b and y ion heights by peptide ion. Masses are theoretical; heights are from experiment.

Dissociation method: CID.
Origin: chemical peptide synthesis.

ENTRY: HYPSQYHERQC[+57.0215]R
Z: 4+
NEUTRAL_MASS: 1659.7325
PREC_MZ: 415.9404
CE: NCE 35
# mass/charge	rel. int.	annotation
151.07	35	b2^2
175.12	414	y1
199.59	221	b3^2
232.11	101	y3^2
243.11	139	b4^2
250.12	157	y5^3
295.81	1803	y6^3
301.13	3933	b2
307.14	143	b5^2
310.16	637	y4^2
335.15	167	y2
348.15	454	b8^3
350.16	691	y7^3
374.68	1965	y5^2
388.67	326	b6^2
398.18	5073	b3
400.18	2162	b9^3
421.86	371	y9^3
442.87	5049	b10^3
443.21	5049	y6^2
454.21	10000	y10^3
457.20	2935	b7^2
463.21	635	y3
485.21	555	b4
496.21	823	b11^3
508.57	5195	y11^3
521.72	387	b8^2
524.74	7363	y7^2
588.77	2274	y8^2
613.27	1631	b5
619.31	49	y4
632.29	2249	y9^2
663.80	44	b10^2
680.81	922	y10^2
743.82	102	b11^2
748.35	85	y5
776.34	390	b6

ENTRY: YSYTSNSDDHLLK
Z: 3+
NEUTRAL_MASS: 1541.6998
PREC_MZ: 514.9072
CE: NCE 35
# mass/charge	rel. int.	annotation
147.11	32	y1
187.14	3	y3^2
251.10	1724	b2
255.67	62	y4^2
260.20	138	y2
313.19	188	y5^2
370.70	70	y6^2
373.28	87	y3
414.17	251	b3
414.22	251	y7^2
471.24	334	y8^2
510.34	2	y4
515.21	6	b4
585.72	50	b10^2
602.25	29	b5
625.37	197	y5
642.26	107	b11^2
646.81	10000	y11^2
690.33	3760	y12^2
698.80	119	b12^2
716.29	64	b6
740.39	264	y6
803.32	28	b7
827.43	279	y7
918.35	31	b8
941.47	95	y8
1028.50	186	y9
1033.37	70	b9
1129.55	48	y10
1170.43	5	b10
1283.52	5	b11

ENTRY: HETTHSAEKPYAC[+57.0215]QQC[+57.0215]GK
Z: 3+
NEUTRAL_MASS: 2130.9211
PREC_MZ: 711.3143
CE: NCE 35
# mass/charge	rel. int.	annotation
204.13	257	y2
235.11	125	b4^2
267.11	1737	b2
303.64	271	b5^2
364.16	1205	y3
382.67	855	b7^2
426.18	533	y7^2
447.19	2369	b8^2
469.20	768	b4
492.22	1396	y4
511.24	2302	b9^2
556.24	4954	y9^2
606.26	1243	b5
620.28	2136	y5
620.28	2136	y10^2
641.30	2117	b11^2
684.81	3909	y11^2
693.30	10000	b6
720.32	1135	y12^2
763.84	756	y13^2
764.33	2104	b7
780.31	2318	y6
820.86	269	b14^2
851.35	2866	y7
893.37	3555	b8
1014.41	1771	y8
1021.47	1993	b9
1111.47	8257	y9
1239.56	225	y10

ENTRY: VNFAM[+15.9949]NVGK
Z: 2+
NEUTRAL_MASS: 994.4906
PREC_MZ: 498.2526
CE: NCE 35
# mass/charge	rel. int.	annotation
147.11	75	y1
204.13	1271	y2
209.13	23	y4^2
214.12	3982	b2
303.20	280	y3
318.16	36	y6^2
361.19	1842	b3
391.70	1945	y7^2
417.25	868	y4
432.22	497	b4
448.72	2168	y8^2
564.28	2253	y5
579.26	292	b5
635.32	5356	y6
693.30	138	b6
782.39	10000	y7
792.37	952	b7
849.39	166	b8
896.43	848	y8

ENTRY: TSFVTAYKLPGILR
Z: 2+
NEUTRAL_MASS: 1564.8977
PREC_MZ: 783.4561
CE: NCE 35
# mass/charge	rel. int.	annotation
288.20	281	y2
336.16	724	b3
398.77	54	y7^2
401.29	290	y3
435.22	418	b4
458.31	308	y4
480.31	202	y8^2
506.28	153	b9^2
515.82	215	y9^2
536.27	324	b5
555.36	10000	y5
566.35	2471	y10^2
583.32	96	b11^2
607.31	1018	b6
615.88	1841	y11^2
639.86	75	b12^2
668.45	8228	y6
689.42	2925	y12^2
696.40	71	b13^2
732.93	728	y13^2
770.37	1071	b7
796.54	6260	y7
898.47	469	b8
959.60	8350	y8
1011.55	4636	b9
1030.64	4810	y9
1108.60	180	b10
1131.69	5879	y10
1165.63	59	b11
1230.76	862	y11
1278.71	281	b12
1377.83	214	y12
1391.79	445	b13

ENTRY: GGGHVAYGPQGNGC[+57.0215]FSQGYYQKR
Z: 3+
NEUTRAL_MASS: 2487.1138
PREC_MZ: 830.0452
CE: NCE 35
# mass/charge	rel. int.	annotation
240.12	45	b6^2
303.21	415	y2
309.13	1028	b4
321.65	111	b7^2
379.20	75	y5^2
408.20	1859	b5
431.27	515	y3
462.72	316	b10^2
479.24	1842	b6
491.23	288	b11^2
548.25	356	b12^2
588.79	414	y9^2
594.34	744	y4
642.30	3538	b7
697.32	452	y11^2
699.32	2135	b8
730.31	377	b15^2
754.34	238	y12^2
757.40	1097	y5
782.85	1111	y13^2
796.37	526	b9
814.42	2607	y6
866.37	102	b18^2
923.92	6851	y16^2
924.43	6851	b10
942.48	398	y7
947.90	182	b19^2
981.45	106	b11
1005.45	6558	y17^2
1029.43	802	b20^2
1029.51	802	y8
1040.97	10000	y18^2
1093.46	348	b21^2
1095.50	223	b12
1152.52	186	b13
1157.51	374	b22^2
1176.58	405	y9
1216.05	54	y22^2
1312.55	64	b14
1336.61	52	y10
1393.63	315	y11
1459.62	48	b15
1546.65	51	b16
1564.70	65	y13
1674.71	194	b17

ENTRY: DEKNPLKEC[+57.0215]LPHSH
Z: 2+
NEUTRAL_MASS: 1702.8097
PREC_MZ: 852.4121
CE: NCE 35
# mass/charge	rel. int.	annotation
243.11	351	y2
245.08	42	b2
373.17	751	b3
380.17	446	y3
413.23	41	b7^2
440.19	257	y7^2
477.22	4524	y4
487.21	2727	b4
504.24	197	y8^2
557.76	220	b9^2
584.27	489	b5
590.30	966	y5
609.31	360	y10^2
614.31	200	b10^2
666.33	2125	y11^2
697.35	2001	b6
730.38	4907	y12^2
731.36	2712	b12^2
750.34	2019	y6
774.88	5190	b13^2
794.90	10000	y13^2
825.45	3064	b7
879.38	3577	y7
954.49	841	b8
1007.47	2588	y8
1114.52	825	b9
1120.56	368	y9
1217.61	9434	y10
1227.60	7280	b10
1324.66	542	b11
1331.65	2120	y11
1459.75	24	y12
1461.72	2001	b12
1548.75	1326	b13

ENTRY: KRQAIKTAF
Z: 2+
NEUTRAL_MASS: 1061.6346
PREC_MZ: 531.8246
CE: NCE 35
# mass/charge	rel. int.	annotation
166.09	330	y1
233.64	11	y4^2
237.12	388	y2
285.20	342	b2
299.20	111	b5^2
338.17	316	y3
363.24	2766	b6^2
389.73	48	y7^2
413.26	238	b3
413.77	1888	b7^2
449.29	10000	b8^2
466.27	980	y4
467.78	1066	y8^2
484.30	485	b4
579.35	165	y5
597.38	2091	b5
650.39	69	y6
725.48	4260	b6
778.45	159	y7
826.53	212	b7
897.56	50	b8
934.55	161	y8

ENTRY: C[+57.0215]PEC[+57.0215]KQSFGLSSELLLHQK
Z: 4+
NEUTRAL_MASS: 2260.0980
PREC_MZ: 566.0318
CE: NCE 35
# mass/charge	rel. int.	annotation
251.17	354	y6^3
258.09	1985	b2
263.16	727	y4^2
275.17	905	y2
294.18	111	y7^3
319.70	1076	y5^2
323.19	238	y8^3
338.13	447	b5^2
352.20	450	y9^3
376.24	2307	y6^2
387.13	1881	b3
389.90	545	y10^3
402.16	1161	b6^2
412.23	2375	y3
440.77	858	y7^2
445.68	1342	b7^2
484.28	1294	y8^2
486.94	1289	y13^3
519.21	1802	b8^2
525.31	7397	y4
527.80	5791	y9^2
547.16	8286	b4
572.32	251	y15^3
584.34	1042	y10^2
604.27	1456	b10^2
612.85	10000	y11^2
625.66	2922	y16^3
638.40	5376	y5
647.78	1801	b11^2
662.99	4607	b17^3
668.68	1461	y17^3
675.26	2708	b5
686.39	4658	y12^2
691.30	1282	b12^2
701.03	7241	y18^3
729.90	6904	y13^2
751.48	1691	y6
755.82	5708	b13^2
793.93	1863	y14^2
803.32	2588	b6
812.36	3643	b14^2
868.90	602	b15^2
880.53	594	y7
890.35	398	b7
925.44	462	b16^2
967.56	353	y8
993.97	83	b17^2
1002.51	467	y17^2
1037.42	178	b8
1054.59	255	y9
1094.44	33	b9
1167.67	27	y10
1207.52	132	b10
1224.69	49	y11
1294.56	63	b11
1458.80	31	y13
1510.63	43	b13